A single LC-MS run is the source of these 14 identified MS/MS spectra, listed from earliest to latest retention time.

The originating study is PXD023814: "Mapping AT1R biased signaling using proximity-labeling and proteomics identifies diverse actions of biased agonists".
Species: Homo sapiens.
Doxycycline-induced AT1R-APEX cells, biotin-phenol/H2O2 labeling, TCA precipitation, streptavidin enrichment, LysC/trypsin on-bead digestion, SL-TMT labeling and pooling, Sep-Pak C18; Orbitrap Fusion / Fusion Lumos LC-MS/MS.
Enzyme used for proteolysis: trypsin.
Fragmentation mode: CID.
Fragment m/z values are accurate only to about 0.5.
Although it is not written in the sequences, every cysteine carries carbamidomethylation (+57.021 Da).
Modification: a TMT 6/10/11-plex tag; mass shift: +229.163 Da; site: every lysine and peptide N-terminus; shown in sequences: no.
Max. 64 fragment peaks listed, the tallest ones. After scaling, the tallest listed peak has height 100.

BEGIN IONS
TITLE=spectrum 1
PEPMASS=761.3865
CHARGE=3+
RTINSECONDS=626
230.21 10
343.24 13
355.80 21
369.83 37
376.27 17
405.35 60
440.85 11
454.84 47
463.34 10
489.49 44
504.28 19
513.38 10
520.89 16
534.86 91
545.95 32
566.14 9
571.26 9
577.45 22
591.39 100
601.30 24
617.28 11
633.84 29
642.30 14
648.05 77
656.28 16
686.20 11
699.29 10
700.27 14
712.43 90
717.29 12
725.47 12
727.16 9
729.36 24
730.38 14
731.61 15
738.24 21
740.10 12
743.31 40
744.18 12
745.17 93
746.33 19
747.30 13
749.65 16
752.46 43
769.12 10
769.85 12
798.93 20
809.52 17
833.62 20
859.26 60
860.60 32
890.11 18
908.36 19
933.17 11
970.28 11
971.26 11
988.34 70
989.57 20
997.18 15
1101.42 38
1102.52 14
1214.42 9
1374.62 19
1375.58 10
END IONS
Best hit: LSNGHAVCLIENPTEENR (confidence 99%)
PTMs: only the fixed ones | Molecular formula: C92[13C]4H157N28[15N]O33S | Stretches of unproven order: S2-G4, P13-E15, E16-R18
Peak assignments:
591.39 → b9^2+
745.17 → y6
534.86 → b8^2+
712.43 → b11^2+
648.05 → y5 or b10^2+
988.34 → y8
859.26 → y7
405.35 → b6^2+
454.84 → b7^2+
1101.42 → y9
369.83 → b5^2+
601.30 → b4
738.24 → b5
746.33 → y6 M+1
1374.62 → y11
908.36 → b7
1102.52 → y9 M+1
343.24 → b1
769.85 → b12^2+
933.17 → b15^2+
970.28 → y17^2+ or y8-H2O
1375.58 → y11 M+1
1214.42 → y10
727.16 → y6-H2O

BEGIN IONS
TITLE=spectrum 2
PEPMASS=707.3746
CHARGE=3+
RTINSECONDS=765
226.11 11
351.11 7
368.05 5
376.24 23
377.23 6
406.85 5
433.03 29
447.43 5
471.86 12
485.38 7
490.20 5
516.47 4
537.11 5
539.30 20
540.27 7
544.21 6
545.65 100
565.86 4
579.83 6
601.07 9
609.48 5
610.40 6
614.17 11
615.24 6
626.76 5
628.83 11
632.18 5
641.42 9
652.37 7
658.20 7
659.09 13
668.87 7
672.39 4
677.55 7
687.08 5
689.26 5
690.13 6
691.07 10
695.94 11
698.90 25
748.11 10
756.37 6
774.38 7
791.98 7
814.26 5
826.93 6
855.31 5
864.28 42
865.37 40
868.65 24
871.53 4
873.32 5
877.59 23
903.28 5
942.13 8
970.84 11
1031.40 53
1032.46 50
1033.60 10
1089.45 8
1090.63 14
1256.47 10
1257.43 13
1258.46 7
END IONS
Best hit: AAIECEQPQPDLYK (confidence 99%)
PTMs: only the fixed ones | Molecular formula: C88[13C]8H152N20[15N]2O29S | Stretches of unproven order: A1-I3, P8-Q9, P10-D11
Peak assignments:
545.65 → y7^2+
1031.40 → b7
864.28 → y5
433.03 → y5^2+
376.24 → y1
539.30 → y2
614.17 → b4
628.83 → b9^2+
1256.47 → b9
1089.45 → y7
485.38 → b3
652.37 → y3
540.27 → y2 M+1
774.38 → b5
756.37 → b5-H2O
377.23 → y1 M+1
615.24 → b4 M+1
903.28 → b6
609.48 → y8^2+

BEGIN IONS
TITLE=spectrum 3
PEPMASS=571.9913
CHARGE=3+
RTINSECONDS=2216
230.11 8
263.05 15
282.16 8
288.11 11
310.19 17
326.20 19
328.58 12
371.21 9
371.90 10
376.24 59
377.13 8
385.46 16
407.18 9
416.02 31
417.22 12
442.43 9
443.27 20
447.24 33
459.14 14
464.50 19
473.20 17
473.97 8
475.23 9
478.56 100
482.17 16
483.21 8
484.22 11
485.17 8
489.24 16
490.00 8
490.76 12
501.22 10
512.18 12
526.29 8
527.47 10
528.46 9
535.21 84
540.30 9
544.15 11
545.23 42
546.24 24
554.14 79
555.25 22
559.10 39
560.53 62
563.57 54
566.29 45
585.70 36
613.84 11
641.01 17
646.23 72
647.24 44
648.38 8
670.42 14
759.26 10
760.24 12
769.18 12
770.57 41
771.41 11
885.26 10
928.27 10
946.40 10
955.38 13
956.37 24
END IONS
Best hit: SLEPIDALTEQLR (confidence 99%)
PTMs: only the fixed ones | Molecular formula: C72[13C]4H129N18[15N]O25 | Stretches of unproven order: S1-E3, P4-I5, D6-A7, E10-Q11
Peak assignments:
478.56 → b7^2+
535.21 → b8^2+
646.23 → y5
545.23 → y4
770.57 → b12^2+
559.10 → b3
585.70 → b9^2+
416.02 → y3 or y7^2+
473.20 → y8^2+
955.38 → b7
769.18 → b5
288.11 → y2
759.26 → y6

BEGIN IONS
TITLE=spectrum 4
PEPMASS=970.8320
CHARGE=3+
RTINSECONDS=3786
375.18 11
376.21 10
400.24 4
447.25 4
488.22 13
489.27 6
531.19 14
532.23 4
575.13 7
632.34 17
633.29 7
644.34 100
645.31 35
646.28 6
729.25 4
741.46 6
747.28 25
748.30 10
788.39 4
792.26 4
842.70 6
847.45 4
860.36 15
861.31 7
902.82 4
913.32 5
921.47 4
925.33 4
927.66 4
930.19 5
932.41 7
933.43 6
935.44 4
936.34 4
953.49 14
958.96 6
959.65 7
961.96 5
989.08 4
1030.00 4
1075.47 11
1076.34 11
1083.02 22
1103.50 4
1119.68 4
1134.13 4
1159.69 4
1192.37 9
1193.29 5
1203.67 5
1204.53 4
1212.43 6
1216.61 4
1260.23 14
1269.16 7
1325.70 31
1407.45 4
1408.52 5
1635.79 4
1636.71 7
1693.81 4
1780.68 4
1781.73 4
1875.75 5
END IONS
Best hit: GLMLPPPPALEDDMESQLDGSLISR (confidence 99%)
PTMs: only the fixed ones | Molecular formula: C123[13C]4H209N30[15N]O42S2 | Stretches of unproven order: G1-L2, P8-A9, E11-D13, M14-E15, I23-R25
Peak assignments:
644.34 → b4
645.31 → b4 M+1
747.28 → y7
1083.02 → b18^2+
632.34 → y6
860.36 → y8
531.19 → b3
488.22 → y4
375.18 → y3
1076.34 → y20-H2O^2+
1075.47 → y10
748.30 → y7 M+1
861.31 → y8 M+1
575.13 → y5
633.29 → y6 M+1
489.27 → y4 M+1
741.46 → b5
961.96 → b16^2+
400.24 → b2
788.39 → b13^2+
1103.50 → b9
1134.13 → y21^2+
729.25 → y7-H2O
532.23 → b3 M+1
935.44 → b7
1216.61 → b10

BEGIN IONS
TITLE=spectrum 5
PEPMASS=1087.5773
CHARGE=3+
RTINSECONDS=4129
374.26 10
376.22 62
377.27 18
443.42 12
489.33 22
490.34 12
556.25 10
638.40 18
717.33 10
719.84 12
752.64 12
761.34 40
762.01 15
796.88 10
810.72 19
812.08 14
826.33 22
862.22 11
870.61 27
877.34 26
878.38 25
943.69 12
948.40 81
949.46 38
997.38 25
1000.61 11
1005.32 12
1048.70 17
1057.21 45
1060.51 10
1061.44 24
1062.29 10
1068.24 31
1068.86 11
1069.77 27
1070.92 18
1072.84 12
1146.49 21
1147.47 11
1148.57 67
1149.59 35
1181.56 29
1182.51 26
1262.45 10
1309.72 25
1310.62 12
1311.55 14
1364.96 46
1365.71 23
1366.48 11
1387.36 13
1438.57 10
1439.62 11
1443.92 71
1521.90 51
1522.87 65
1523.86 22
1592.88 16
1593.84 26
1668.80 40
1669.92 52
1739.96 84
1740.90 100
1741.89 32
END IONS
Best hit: EPENINAALQETEAPYISIACDLIK (confidence 99%)
PTMs: only the fixed ones | Molecular formula: C138[13C]8H236N32[15N]2O47S | Stretches of unproven order: E1-A7, T12-E13, P15-Y16, D22-L23
Peak assignments:
1740.90 → b14 M+1
1739.96 → b14
948.40 → y6
1148.57 → y8
376.22 → y1
1521.90 → y11
1057.21 → b17^2+
1668.80 → b13
761.34 → b12-H2O^2+ or y11^2+
949.46 → y6 M+1
1149.59 → y8 M+1
1068.24 → b8
1181.56 → b9
870.61 → b14^2+
877.34 → y5
1182.51 → b9 M+1
997.38 → b7
1309.72 → b10
1061.44 → y7
489.33 → y2
377.27 → y1 M+1
1592.88 → y12
1310.62 → b10 M+1
1000.61 → b16^2+
1439.62 → b11 M+1
796.88 → y12^2+
1062.29 → y7 M+1
717.33 → y4
1438.57 → b11

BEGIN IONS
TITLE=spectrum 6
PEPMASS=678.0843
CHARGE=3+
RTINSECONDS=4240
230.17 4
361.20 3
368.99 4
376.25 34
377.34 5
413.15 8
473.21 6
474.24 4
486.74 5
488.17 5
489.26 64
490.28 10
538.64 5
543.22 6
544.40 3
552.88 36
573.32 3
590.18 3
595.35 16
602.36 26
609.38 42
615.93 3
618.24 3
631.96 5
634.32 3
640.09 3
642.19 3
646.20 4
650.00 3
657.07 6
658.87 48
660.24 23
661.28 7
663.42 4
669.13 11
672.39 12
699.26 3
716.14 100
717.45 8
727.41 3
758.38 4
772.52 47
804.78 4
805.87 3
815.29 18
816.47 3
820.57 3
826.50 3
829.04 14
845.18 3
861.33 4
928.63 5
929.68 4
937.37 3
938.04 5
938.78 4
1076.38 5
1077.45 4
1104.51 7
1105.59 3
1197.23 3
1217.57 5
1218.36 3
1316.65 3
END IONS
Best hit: MRPTFLEIVNLLK (confidence 99%)
PTMs: only the fixed ones | Molecular formula: C89[13C]8H164N20[15N]2O22S | Stretches of unproven order: P3-L6
Peak assignments:
716.14 → b10^2+
489.26 → y2
658.87 → b9^2+
772.52 → b11^2+
609.38 → b8^2+
552.88 → b7^2+
376.25 → y1
602.36 → y3
815.29 → y5
829.04 → b12^2+
672.39 → precursor-H2O^3+
490.28 → y2 M+1
1104.51 → b7
928.63 → y6
1217.57 → b8
377.34 → y1 M+1
488.17 → b6^2+
929.68 → y6 M+1
758.38 → y11^2+
1105.59 → b7 M+1
1316.65 → b9
816.47 → y5 M+1
361.20 → b1

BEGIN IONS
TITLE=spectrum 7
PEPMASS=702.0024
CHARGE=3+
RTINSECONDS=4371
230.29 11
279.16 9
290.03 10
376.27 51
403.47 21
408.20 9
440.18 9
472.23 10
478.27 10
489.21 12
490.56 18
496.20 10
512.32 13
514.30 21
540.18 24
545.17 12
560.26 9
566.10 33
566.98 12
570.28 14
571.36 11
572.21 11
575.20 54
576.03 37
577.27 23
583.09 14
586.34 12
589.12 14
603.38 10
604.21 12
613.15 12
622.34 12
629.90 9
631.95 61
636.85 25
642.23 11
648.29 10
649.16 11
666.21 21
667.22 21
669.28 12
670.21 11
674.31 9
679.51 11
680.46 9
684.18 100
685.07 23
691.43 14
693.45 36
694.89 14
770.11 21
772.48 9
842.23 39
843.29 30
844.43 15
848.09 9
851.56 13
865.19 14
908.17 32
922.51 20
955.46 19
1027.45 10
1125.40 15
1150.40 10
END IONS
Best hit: NEDEMMVAIFEYIDR (confidence 90%)
PTMs: only the fixed ones | Molecular formula: C89[13C]4H143N20[15N]O30S2 | Stretches of unproven order: N1-M5, V7-A8, F10-E11, D14-R15
Peak assignments:
631.95 → b9^2+
575.20 → b8^2+
842.23 → y6
566.10 → y4
908.17 → b13^2+
770.11 → b11^2+
955.46 → y7
1125.40 → y9
851.56 → b12^2+
566.98 → y4 M+1
290.03 → y2
478.27 → y7^2+
848.09 → b5

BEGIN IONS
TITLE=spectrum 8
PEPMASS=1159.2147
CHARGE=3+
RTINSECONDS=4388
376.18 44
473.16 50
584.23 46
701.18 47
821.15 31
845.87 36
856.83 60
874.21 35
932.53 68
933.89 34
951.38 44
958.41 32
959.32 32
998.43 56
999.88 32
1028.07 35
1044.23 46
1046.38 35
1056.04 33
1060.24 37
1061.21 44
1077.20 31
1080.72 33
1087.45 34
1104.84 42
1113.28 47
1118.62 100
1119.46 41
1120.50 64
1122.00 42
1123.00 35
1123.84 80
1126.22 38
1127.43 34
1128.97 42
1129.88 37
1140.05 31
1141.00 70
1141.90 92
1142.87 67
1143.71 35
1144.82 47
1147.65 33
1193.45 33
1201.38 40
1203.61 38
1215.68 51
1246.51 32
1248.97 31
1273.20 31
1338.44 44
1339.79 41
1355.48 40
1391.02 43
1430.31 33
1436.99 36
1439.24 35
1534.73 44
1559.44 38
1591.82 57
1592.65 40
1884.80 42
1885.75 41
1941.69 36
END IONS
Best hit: AGQSTEEEMYNNETAGPAFEEFLDLLGQR (confidence 90%)
PTMs: only the fixed ones | Molecular formula: C147[13C]4H228N37[15N]O54S | Stretches of unproven order: A1-G2, Q3-E7, E8-Y10, N11-A15, P17-F19, E21-L23, D24-L25, L26-R29
Peak assignments:
932.53 → b7
1591.82 → y14
473.16 → y4
701.18 → y6
1534.73 → y13
1061.21 → y19^2+
1128.97 → b19^2+
1884.80 → b15
1885.75 → b15 M+1
1355.48 → b10
1592.65 → y14 M+1
1559.44 → y27^2+
1941.69 → b16
1193.45 → b20^2+

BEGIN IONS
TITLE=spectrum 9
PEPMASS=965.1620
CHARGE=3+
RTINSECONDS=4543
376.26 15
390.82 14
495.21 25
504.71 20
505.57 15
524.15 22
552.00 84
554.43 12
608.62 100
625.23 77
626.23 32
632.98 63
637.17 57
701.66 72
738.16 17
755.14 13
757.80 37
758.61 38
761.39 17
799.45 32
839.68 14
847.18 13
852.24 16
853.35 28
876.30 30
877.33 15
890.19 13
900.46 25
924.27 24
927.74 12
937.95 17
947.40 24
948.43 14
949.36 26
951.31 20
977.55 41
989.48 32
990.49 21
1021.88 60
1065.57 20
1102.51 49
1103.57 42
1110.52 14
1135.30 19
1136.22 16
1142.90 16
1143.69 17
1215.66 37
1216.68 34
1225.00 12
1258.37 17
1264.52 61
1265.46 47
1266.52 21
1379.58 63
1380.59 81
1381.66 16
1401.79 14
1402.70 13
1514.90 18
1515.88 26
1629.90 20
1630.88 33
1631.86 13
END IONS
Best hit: AFVDVDLLLGEIDPDQADITYEGR (confidence 99%)
PTMs: only the fixed ones | Molecular formula: C126[13C]4H202N29[15N]O44 | Stretches of unproven order: A1-V5, G10-E11, P14-Q16, D18-I19, Y21-R24
Peak assignments:
625.23 → y5
632.98 → y11^2+
1379.58 → y12
1264.52 → y11
1102.51 → b8
1265.46 → y11 M+1
1103.57 → b8 M+1
757.80 → b12^2+
1215.66 → b9
1216.68 → b9 M+1
989.48 → b7
626.23 → y5 M+1
876.30 → b6
853.35 → y7
495.21 → b7^2+
924.27 → y8
524.15 → y4
990.49 → b7 M+1
1629.90 → b13
1135.30 → b19^2+
1514.90 → b12
761.39 → b5
877.33 → b6 M+1
839.68 → y15^2+
1401.79 → b11
1402.70 → b11 M+1

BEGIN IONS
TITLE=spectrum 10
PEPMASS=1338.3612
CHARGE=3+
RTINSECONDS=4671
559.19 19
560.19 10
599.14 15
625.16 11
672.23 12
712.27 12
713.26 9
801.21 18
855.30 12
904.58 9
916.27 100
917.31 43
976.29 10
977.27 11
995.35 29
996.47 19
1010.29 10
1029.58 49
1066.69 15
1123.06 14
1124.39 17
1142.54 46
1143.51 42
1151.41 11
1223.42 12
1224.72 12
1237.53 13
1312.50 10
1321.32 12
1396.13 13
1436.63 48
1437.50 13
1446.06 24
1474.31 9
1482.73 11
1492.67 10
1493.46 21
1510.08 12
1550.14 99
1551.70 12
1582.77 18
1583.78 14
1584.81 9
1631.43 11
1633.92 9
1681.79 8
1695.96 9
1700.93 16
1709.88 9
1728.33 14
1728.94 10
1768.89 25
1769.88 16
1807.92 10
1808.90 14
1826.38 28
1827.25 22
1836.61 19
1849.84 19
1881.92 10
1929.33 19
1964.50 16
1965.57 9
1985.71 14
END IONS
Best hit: LSELEDLLPSRPEVPNIIGETEEVELQEFDSTR (confidence 90%)
PTMs: only the fixed ones | Molecular formula: C172[13C]4H283N42[15N]O63 | Stretches of unproven order: L1-E3, P9-R11, P12-V14, P15-N16, T21-E23, L26-E28, F29-R33
Peak assignments:
916.27 → b6
1029.58 → b7
1436.63 → y25^2+
1142.54 → b8
917.31 → b6 M+1
1143.51 → b8 M+1
995.35 → y8
1768.89 → y15 or b29^2+
996.47 → y8 M+1
559.19 → b3
801.21 → b5
1582.77 → y13
1124.39 → y9
1066.69 → b17^2+
1728.33 → y30^2+
1123.06 → b18^2+
1583.78 → y13 M+1
1396.13 → b23^2+
1510.08 → b25^2+
672.23 → b4
1223.42 → y10
1482.73 → b11
625.16 → y5
977.27 → y8-H2O
1151.41 → b19^2+
1010.29 → b16^2+
1492.67 → y26^2+
1881.92 → y16
1807.92 → b14
904.58 → b14^2+

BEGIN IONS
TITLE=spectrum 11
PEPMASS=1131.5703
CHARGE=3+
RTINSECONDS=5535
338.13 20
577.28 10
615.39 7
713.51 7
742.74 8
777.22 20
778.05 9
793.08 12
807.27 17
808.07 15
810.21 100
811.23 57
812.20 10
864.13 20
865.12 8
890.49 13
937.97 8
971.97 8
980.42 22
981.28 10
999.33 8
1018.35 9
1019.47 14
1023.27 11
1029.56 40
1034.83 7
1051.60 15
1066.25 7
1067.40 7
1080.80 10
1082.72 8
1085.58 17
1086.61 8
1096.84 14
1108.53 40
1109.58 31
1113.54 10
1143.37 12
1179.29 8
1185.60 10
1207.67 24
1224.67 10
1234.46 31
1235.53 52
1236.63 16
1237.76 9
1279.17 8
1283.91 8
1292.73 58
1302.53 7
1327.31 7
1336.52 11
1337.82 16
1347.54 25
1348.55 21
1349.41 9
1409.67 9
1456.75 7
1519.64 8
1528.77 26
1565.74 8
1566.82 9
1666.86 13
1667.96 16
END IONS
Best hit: EAFAELQTDIHELTNDLDGAGIPFLDYR (confidence 99%)
PTMs: only the fixed ones | Molecular formula: C149[13C]4H231N36[15N]O50 | Stretches of unproven order: E1-F3, A4-E5, L6-Q7, T8-D9, P23-D26, Y27-R28
Peak assignments:
810.21 → y6
811.23 → y6 M+1
1235.53 → b21^2+
1108.53 → y10
1109.58 → y10 M+1
1234.46 → b9
1347.54 → b10
980.42 → y8
1348.55 → b10 M+1
777.22 → b5
338.13 → y2
864.13 → b13^2+
1085.58 → b17^2+
807.27 → b12^2+
1667.96 → y15 M+1
1051.60 → y9
1666.86 → y15
890.49 → y16^2+ or b6
1143.37 → b18^2+
1023.27 → y18^2+
1336.52 → y12
981.28 → y8 M+1
577.28 → b3
1566.82 → y14 M+1
1018.35 → b7
778.05 → b5 M+1
971.97 → b15^2+
1565.74 → y14
742.74 → b11^2+
1456.75 → a11

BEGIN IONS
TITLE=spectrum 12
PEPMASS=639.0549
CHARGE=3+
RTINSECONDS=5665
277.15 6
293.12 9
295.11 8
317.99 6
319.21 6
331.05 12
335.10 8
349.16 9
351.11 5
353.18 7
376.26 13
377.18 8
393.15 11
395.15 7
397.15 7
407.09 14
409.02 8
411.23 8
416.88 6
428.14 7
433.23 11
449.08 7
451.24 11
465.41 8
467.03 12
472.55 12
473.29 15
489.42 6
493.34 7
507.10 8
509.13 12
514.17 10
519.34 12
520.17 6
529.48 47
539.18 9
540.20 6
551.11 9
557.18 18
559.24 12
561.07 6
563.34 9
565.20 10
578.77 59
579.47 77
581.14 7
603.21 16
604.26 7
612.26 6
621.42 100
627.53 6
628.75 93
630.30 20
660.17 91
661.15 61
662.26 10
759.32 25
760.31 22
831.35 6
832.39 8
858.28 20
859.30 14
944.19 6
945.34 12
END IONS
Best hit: LLPMFIIVVPGMISR (confidence 90%)
PTMs: only the fixed ones | Molecular formula: C88[13C]4H156N19[15N]O19S2 | Stretches of unproven order: L1-F5, G11-R15
Peak assignments:
628.75 → b9^2+
660.17 → y6
578.77 → b8^2+
529.48 → b7^2+
759.32 → y7
858.28 → y8
859.30 → y8 M+1
563.34 → y5
428.14 → a2
831.35 → b5

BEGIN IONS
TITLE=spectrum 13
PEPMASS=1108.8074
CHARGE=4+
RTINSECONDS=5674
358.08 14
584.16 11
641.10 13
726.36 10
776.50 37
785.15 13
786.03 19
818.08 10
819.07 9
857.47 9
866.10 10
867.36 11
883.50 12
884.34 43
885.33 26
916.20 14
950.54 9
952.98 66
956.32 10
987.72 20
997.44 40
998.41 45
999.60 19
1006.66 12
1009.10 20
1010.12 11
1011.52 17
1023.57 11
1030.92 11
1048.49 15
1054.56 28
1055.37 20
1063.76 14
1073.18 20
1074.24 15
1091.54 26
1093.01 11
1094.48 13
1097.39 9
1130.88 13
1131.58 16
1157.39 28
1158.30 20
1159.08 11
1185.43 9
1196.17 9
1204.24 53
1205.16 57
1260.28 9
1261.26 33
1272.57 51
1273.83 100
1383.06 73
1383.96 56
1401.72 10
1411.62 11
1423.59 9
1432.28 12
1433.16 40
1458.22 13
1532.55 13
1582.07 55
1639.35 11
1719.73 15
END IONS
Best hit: QPENSVLCDPSLVDEIFDQIPELLEHHEQFLEQVR (confidence 99%)
PTMs: only the fixed ones | Molecular formula: C193[13C]4H304N49[15N]O64S | Stretches of unproven order: P2-E3, N4-V6, S11-L12, D14-I16, I20-L24, E25-H26, E28-R35
Peak assignments:
1383.06 → y22^2+
1204.24 → y19^2+
1272.57 → b9
884.34 → b6
997.44 → b7
1157.39 → b8
885.33 → b6 M+1
1073.18 → y17^2+
1158.30 → b8 M+1
1009.10 → y16^2+
1048.49 → y8
358.08 → b1
1532.55 → y25^2+
1130.88 → y18^2+
1432.28 → y23^2+
867.36 → b6-NH3
584.16 → b3
726.36 → y11^2+
1185.43 → y9

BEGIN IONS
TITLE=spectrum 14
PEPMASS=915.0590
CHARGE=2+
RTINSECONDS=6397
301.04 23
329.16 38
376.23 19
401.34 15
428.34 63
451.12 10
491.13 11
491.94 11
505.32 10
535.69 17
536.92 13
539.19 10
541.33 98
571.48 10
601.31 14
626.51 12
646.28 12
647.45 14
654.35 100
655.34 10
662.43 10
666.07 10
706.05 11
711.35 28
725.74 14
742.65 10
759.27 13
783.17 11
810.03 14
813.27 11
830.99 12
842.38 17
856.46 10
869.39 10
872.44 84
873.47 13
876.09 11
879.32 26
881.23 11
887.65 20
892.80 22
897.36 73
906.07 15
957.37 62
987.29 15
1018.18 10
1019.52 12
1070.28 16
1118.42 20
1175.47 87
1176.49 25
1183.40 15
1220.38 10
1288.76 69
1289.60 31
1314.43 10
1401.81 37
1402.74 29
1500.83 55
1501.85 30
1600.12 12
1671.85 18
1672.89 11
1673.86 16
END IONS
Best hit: VVLLGMDILSALVTR (confidence 99%)
PTMs: only the fixed ones | Molecular formula: C80[13C]4H150N19[15N]O22S | Stretches of unproven order: S10-R15
Peak assignments:
654.35 → b4
541.33 → b3
1175.47 → y11
872.44 → y8
1288.76 → y12
428.34 → b2
957.37 → b7
1500.83 → y14
329.16 → b1
1401.81 → y13
1289.60 → y12 M+1
1501.85 → y14 M+1
1402.74 → y13 M+1
711.35 → b5
1176.49 → y11 M+1
301.04 → a1
1118.42 → y10
842.38 → b6
987.29 → y9
906.07 → precursor-H2O^2+
873.47 → y8 M+1
759.27 → y7
626.51 → a4
646.28 → y6
655.34 → b4 M+1